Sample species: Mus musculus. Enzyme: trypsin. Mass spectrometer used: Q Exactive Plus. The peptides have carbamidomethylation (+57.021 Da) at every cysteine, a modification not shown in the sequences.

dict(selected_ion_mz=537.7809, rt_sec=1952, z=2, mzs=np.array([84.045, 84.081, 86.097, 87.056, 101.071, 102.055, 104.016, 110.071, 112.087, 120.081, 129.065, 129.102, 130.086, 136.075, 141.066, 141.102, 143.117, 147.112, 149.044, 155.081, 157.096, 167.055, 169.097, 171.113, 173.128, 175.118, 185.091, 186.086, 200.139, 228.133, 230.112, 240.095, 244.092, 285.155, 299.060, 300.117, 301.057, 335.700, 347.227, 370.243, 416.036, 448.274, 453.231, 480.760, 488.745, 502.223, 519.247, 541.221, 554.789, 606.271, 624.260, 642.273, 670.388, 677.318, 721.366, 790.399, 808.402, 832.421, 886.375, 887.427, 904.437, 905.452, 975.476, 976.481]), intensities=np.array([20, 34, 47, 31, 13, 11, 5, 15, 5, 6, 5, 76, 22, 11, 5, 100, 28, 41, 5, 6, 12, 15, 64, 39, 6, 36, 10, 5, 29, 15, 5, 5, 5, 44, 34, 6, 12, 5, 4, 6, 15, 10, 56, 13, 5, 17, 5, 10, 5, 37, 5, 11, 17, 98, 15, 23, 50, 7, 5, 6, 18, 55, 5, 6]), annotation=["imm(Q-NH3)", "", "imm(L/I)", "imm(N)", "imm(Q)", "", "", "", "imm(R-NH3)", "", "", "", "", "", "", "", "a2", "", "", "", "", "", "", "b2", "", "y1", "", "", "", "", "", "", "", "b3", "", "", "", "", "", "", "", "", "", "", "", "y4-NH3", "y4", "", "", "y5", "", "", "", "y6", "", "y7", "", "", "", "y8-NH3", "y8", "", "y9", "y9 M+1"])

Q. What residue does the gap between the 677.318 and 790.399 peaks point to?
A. The interval measures 113.081 and matches leucine or isoleucine (L/I), residue mass 113.084.

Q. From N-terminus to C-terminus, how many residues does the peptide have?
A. It has 10 residues.

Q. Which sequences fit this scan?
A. VANIASTQDR
Probability: 99%